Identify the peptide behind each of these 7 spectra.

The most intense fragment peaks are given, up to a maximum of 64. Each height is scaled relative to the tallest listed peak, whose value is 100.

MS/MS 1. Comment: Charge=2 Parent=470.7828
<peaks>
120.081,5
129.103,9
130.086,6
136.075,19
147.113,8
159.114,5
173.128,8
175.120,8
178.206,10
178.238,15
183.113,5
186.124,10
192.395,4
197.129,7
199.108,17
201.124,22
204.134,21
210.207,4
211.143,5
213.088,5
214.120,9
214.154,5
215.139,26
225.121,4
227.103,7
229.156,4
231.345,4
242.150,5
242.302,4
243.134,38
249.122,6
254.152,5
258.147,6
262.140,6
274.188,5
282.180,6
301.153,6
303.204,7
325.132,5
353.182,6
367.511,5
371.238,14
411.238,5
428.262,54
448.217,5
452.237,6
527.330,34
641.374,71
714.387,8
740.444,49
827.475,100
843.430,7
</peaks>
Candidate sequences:
1. ISVNVGPVR [0.99]
Molecular formula: C41H73N13O12
Matched intensity: 58%
Protein: Nischarin-like (LOC113499447, A0A7E5W668)
Species: Trichoplusia ni
Residues whose order the peaks leave open: none
Peak annotations:
<peaks>
120.081,5 <n/a>
129.103,9 <n/a>
130.086,6 <n/a>
136.075,19 <n/a>
147.113,8 <n/a>
159.114,5 <n/a>
173.128,8 <a2>
175.120,8 <y1>
178.206,10 <n/a>
178.238,15 <n/a>
183.113,5 <b2-H2O>
186.124,10 <int(VN-CO)>
192.395,4 <n/a>
197.129,7 <int(PV)>
199.108,17 <n/a>
201.124,22 <b2>
204.134,21 <n/a>
210.207,4 <n/a>
211.143,5 <n/a>
213.088,5 <n/a>
214.120,9 <int(VN)>
214.154,5 <n/a>
215.139,26 <n/a>
225.121,4 <n/a>
227.103,7 <n/a>
229.156,4 <n/a>
231.345,4 <n/a>
242.150,5 <n/a>
242.302,4 <n/a>
243.134,38 <n/a>
249.122,6 <n/a>
254.152,5 <int(VGP)>
258.147,6 <n/a>
262.140,6 <n/a>
274.188,5 <y2>
282.180,6 <b3-H2O>
301.153,6 <int(SVN)>
303.204,7 <n/a>
325.132,5 <n/a>
353.182,6 <n/a>
367.511,5 <n/a>
371.238,14 <y3>
411.238,5 <y4-NH3>
428.262,54 <y4>
448.217,5 <n/a>
452.237,6 <n/a>
527.330,34 <y5>
641.374,71 <y6>
714.387,8 <n/a>
740.444,49 <y7>
827.475,100 <y8>
843.430,7 <n/a>
</peaks>

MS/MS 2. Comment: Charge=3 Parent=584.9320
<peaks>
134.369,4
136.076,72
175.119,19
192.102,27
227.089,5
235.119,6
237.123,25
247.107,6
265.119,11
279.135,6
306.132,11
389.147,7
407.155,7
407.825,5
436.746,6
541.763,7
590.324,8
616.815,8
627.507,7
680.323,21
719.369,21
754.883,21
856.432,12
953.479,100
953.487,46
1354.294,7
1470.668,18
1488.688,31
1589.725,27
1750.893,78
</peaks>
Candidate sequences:
1. YTEYNEPHESLTNR [0.99]
Molecular formula: C75H109N21O28
Matched intensity: 63%
Residues whose order the peaks leave open: Y4-N5, S10-N13
Peak annotations:
<peaks>
134.369,4 <n/a>
136.076,72 <immonium Y>
175.119,19 <y1>
192.102,27 <n/a>
227.089,5 <n/a>
235.119,6 <int(PH)>
237.123,25 <a2>
247.107,6 <b2-H2O>
265.119,11 <b2>
279.135,6 <n/a>
306.132,11 <n/a>
389.147,7 <int(EYN-H2O)>
407.155,7 <int(EYN)>
407.825,5 <n/a>
436.746,6 <n/a>
541.763,7 <y9++>
590.324,8 <y5>
616.815,8 <n/a>
627.507,7 <n/a>
680.323,21 <y11++>
719.369,21 <y6>
754.883,21 <n/a>
856.432,12 <y7>
953.479,100 <y8>
953.487,46 <n/a>
1354.294,7 <n/a>
1470.668,18 <y12-H2O>
1488.688,31 <y12>
1589.725,27 <y13>
1750.893,78 <n/a>
</peaks>

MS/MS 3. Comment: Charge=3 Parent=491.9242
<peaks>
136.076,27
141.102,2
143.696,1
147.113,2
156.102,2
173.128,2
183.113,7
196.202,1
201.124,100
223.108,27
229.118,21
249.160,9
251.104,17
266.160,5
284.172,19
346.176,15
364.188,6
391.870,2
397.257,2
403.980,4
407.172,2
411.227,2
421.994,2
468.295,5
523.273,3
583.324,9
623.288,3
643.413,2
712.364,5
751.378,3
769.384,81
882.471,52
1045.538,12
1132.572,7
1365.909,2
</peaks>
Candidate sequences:
1. DLLSYLGEDAIHK [0.99]
Molecular formula: C66H104N16O22
Matched intensity: 91%
Residues whose order the peaks leave open: D1-L2
Peak annotations:
<peaks>
136.076,27 <immonium Y>
141.102,2 <n/a>
143.696,1 <n/a>
147.113,2 <y1>
156.102,2 <n/a>
173.128,2 <n/a>
183.113,7 <n/a>
196.202,1 <n/a>
201.124,100 <a2>
223.108,27 <int(SY-CO)>
229.118,21 <b2>
249.160,9 <n/a>
251.104,17 <int(SY)>
266.160,5 <y2-H2O>
284.172,19 <y2>
346.176,15 <int(LSY-H2O)>
364.188,6 <int(LSY)>
391.870,2 <n/a>
397.257,2 <y3>
403.980,4 <n/a>
407.172,2 <n/a>
411.227,2 <b4-H2O>
421.994,2 <n/a>
468.295,5 <y4>
523.273,3 <y9++>
583.324,9 <y5>
623.288,3 <n/a>
643.413,2 <n/a>
712.364,5 <y6>
751.378,3 <y7-H2O>
769.384,81 <y7>
882.471,52 <y8>
1045.538,12 <y9>
1132.572,7 <y10>
1365.909,2 <n/a>
</peaks>

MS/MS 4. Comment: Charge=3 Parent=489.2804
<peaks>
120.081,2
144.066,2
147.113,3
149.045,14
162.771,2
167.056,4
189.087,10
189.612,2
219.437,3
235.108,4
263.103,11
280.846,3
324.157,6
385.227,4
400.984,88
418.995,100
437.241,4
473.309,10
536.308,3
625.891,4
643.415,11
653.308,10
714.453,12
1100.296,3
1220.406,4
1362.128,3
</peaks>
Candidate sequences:
1. DTPPEIVAGIAAALK [0.90]
Molecular formula: C66H112N16O21
Matched intensity: 14%
Protein: Gephyrin (LOC113502955, A0A7E5WIB2)
Species: Trichoplusia ni
Residues whose order the peaks leave open: D1-V7, G9-I10, A11-L14
Peak annotations:
<peaks>
120.081,2 <n/a>
144.066,2 <n/a>
147.113,3 <y1>
149.045,14 <n/a>
162.771,2 <n/a>
167.056,4 <n/a>
189.087,10 <a2>
189.612,2 <n/a>
219.437,3 <n/a>
235.108,4 <n/a>
263.103,11 <n/a>
280.846,3 <n/a>
324.157,6 <n/a>
385.227,4 <n/a>
400.984,88 <n/a>
418.995,100 <n/a>
437.241,4 <n/a>
473.309,10 <y5>
536.308,3 <n/a>
625.891,4 <n/a>
643.415,11 <y7>
653.308,10 <n/a>
714.453,12 <y8>
1100.296,3 <n/a>
1220.406,4 <n/a>
1362.128,3 <n/a>
</peaks>

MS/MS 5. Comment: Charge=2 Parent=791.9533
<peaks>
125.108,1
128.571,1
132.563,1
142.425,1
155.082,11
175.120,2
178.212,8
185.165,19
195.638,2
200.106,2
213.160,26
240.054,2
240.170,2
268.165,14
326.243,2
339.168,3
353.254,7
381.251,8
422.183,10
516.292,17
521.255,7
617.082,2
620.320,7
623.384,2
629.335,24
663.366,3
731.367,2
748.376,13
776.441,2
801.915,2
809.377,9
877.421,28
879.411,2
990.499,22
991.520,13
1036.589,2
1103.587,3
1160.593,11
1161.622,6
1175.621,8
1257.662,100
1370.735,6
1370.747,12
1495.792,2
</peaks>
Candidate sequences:
1. LVLPGILEQVVSC[Carbamidomethyl]R [0.99]
Molecular formula: C70H123N19O20S
Matched intensity: 72%
Residues whose order the peaks leave open: L1-V2, P4-G5, S12-C13
Peak annotations:
<peaks>
125.108,1 <n/a>
128.571,1 <n/a>
132.563,1 <n/a>
142.425,1 <n/a>
155.082,11 <int(PG)>
175.120,2 <y1>
178.212,8 <n/a>
185.165,19 <a2>
195.638,2 <n/a>
200.106,2 <n/a>
213.160,26 <b2>
240.054,2 <n/a>
240.170,2 <n/a>
268.165,14 <int(LPG)>
326.243,2 <b3>
339.168,3 <n/a>
353.254,7 <n/a>
381.251,8 <int(LPGI)>
422.183,10 <y3>
516.292,17 <n/a>
521.255,7 <y4>
617.082,2 <n/a>
620.320,7 <y5>
623.384,2 <n/a>
629.335,24 <y11++>
663.366,3 <n/a>
731.367,2 <n/a>
748.376,13 <y6>
776.441,2 <n/a>
801.915,2 <n/a>
809.377,9 <n/a>
877.421,28 <y7>
879.411,2 <n/a>
990.499,22 <y8>
991.520,13 <n/a>
1036.589,2 <n/a>
1103.587,3 <y9>
1160.593,11 <n/a>
1161.622,6 <n/a>
1175.621,8 <n/a>
1257.662,100 <y11>
1370.735,6 <n/a>
1370.747,12 <y12>
1495.792,2 <n/a>
</peaks>

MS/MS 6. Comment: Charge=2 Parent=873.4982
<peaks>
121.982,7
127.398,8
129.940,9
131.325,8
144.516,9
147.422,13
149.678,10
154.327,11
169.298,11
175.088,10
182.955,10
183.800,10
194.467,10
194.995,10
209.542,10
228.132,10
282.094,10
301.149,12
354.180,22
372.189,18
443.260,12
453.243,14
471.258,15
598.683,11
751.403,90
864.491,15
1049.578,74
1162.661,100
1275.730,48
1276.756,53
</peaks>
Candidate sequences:
1. ATAGAVLLANLPQELHK [0.90]
Molecular formula: C78H132N22O23
Matched intensity: 66%
Protein: NOC3-like protein (LOC113501745, A0A7E5WDL3)
Species: Trichoplusia ni
Residues whose order the peaks leave open: A1-G4, A9-N10, P12-K17
Peak annotations:
<peaks>
121.982,7 <n/a>
127.398,8 <n/a>
129.940,9 <n/a>
131.325,8 <n/a>
144.516,9 <n/a>
147.422,13 <n/a>
149.678,10 <n/a>
154.327,11 <n/a>
169.298,11 <n/a>
175.088,10 <n/a>
182.955,10 <n/a>
183.800,10 <n/a>
194.467,10 <n/a>
194.995,10 <n/a>
209.542,10 <n/a>
228.132,10 <int(NL)>
282.094,10 <n/a>
301.149,12 <b4>
354.180,22 <b5-H2O>
372.189,18 <b5>
443.260,12 <a6>
453.243,14 <b6-H2O>
471.258,15 <b6>
598.683,11 <n/a>
751.403,90 <y6>
864.491,15 <y7>
1049.578,74 <y9>
1162.661,100 <y10>
1275.730,48 <y11>
1276.756,53 <n/a>
</peaks>

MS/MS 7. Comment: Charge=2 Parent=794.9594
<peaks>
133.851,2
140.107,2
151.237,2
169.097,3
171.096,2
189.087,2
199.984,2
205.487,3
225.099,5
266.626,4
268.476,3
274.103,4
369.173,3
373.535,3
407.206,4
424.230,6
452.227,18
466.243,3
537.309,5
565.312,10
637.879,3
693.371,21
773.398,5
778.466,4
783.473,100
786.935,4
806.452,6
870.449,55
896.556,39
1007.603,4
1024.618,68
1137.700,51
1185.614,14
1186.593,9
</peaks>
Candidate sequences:
1. INSHLQLPSPIITR [0.90]
Molecular formula: C71H121N21O20
Matched intensity: 70%
Protein: Cold shock domain-containing protein CG9705 (LOC113501984, A0A7E5WG70)
Species: Trichoplusia ni
Residues whose order the peaks leave open: I1-S3, P8-R14
Peak annotations:
<peaks>
133.851,2 <n/a>
140.107,2 <n/a>
151.237,2 <n/a>
169.097,3 <n/a>
171.096,2 <n/a>
189.087,2 <n/a>
199.984,2 <n/a>
205.487,3 <n/a>
225.099,5 <int(SH)>
266.626,4 <n/a>
268.476,3 <n/a>
274.103,4 <n/a>
369.173,3 <n/a>
373.535,3 <n/a>
407.206,4 <n/a>
424.230,6 <a4>
452.227,18 <b4>
466.243,3 <int(SHLQ)>
537.309,5 <n/a>
565.312,10 <b5>
637.879,3 <y11++>
693.371,21 <b6>
773.398,5 <n/a>
778.466,4 <n/a>
783.473,100 <y7>
786.935,4 <n/a>
806.452,6 <b7>
870.449,55 <n/a>
896.556,39 <y8>
1007.603,4 <n/a>
1024.618,68 <y9>
1137.700,51 <y10>
1185.614,14 <n/a>
1186.593,9 <n/a>
</peaks>

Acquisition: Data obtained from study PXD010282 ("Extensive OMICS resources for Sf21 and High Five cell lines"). Species listed for the study: Spodoptera frugiperda and Trichoplusia ni. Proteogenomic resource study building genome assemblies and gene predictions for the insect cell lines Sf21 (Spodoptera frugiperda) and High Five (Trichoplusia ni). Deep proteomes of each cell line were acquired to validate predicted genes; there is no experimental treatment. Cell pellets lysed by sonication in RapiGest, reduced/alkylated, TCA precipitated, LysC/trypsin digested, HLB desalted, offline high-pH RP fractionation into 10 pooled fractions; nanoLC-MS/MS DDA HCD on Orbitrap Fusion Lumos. Digestion of the proteins employed trypsin. These are deconvoluted peaks, so an ion of higher charge, the precursor included, can appear at its 1+ m/z.